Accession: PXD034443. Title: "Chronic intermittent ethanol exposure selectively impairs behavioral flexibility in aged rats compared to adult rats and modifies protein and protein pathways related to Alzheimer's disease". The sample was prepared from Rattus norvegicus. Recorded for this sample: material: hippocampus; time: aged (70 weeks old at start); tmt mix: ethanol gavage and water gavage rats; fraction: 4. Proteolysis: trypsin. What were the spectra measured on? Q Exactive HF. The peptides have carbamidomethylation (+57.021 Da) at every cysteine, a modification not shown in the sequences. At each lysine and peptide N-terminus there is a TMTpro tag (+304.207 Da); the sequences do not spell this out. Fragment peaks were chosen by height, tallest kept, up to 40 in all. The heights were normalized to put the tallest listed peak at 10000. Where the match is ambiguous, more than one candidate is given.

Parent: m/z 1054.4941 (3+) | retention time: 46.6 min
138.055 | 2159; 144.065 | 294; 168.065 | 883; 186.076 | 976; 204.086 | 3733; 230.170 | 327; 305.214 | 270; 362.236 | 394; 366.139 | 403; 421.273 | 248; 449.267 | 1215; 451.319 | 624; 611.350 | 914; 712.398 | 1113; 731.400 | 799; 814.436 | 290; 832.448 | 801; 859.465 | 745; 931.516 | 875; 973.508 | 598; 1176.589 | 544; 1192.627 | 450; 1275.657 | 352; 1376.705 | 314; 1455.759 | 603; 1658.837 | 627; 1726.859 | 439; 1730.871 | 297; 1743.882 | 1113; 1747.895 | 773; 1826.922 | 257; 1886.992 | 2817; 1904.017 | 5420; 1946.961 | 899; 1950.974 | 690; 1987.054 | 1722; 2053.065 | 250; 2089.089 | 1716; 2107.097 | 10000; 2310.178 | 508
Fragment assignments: 138.055 -> HexNAc fragment, 144.065 -> HexNAc fragment, 168.065 -> HexNAc-2H2O, 186.076 -> HexNAc-H2O, 204.086 -> HexNAc, 305.214 -> intact tag, 362.236 -> b1, 366.139 -> HexHexNAc, 421.273 -> a2, 449.267 -> b2, 451.319 -> y1, 611.350 -> y2, 712.398 -> y3, 731.400 -> b5, 814.436 -> b6-H2O, 832.448 -> b6, 859.465 -> y4, 931.516 -> b7, 973.508 -> y5, 1192.627 -> b9, 1275.657 -> b10-H2O, 1455.759 -> y10, 1904.017 -> Y0, 2107.097 -> Y1, 2310.178 -> Y2
ID: GSPGQTVN[Glycan:HexNAc3Hex4]FTCK (good, 90%)
PTMs: an N-glycan of composition HexNAc3Hex4 on N8
Elemental formula: C118[13C]14H215N21[15N]4O60S
Theoretical neutral mass: 3160.4613 Da
Mass error: -0.3 ppm
Matched intensity: 73%
Bond coverage: 9 of 11
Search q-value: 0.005
Observed mass: 3160.460 Da
Order not fixed by the main ion series: P3-Q5